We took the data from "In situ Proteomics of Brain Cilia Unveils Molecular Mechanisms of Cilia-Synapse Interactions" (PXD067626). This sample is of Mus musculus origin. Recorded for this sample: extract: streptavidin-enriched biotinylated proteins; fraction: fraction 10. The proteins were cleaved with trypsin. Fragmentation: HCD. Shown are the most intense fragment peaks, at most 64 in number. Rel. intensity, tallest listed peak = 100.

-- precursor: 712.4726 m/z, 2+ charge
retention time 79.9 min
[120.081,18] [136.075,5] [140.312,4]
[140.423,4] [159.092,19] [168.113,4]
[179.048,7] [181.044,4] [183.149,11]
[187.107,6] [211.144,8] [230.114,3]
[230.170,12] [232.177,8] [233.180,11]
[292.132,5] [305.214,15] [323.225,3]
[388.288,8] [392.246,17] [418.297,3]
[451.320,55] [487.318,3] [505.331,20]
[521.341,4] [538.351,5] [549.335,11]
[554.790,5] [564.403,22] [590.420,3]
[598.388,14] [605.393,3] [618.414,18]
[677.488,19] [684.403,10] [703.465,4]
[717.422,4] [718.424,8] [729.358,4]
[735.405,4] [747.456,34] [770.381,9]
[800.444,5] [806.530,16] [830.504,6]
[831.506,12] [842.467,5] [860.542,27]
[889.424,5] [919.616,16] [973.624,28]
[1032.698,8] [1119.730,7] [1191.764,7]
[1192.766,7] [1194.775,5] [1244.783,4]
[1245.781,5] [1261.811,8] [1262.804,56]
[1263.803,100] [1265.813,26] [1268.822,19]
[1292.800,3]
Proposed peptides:
1. [TMTpro]-SLLELLK[TMTpro], 80%
2. other, 20%
Assigned peaks: 305.214 whole tag, 392.246 b1, 451.320 y1, 487.318 b2-H2O, 505.331 b2, 564.403 y2, 590.420 a3, 618.414 b3, 677.488 y3, 703.465 precursor-H2O++, 747.456 b4, 806.530 y4, 860.542 b5, 919.616 y5, 973.624 b6, 1032.698 y6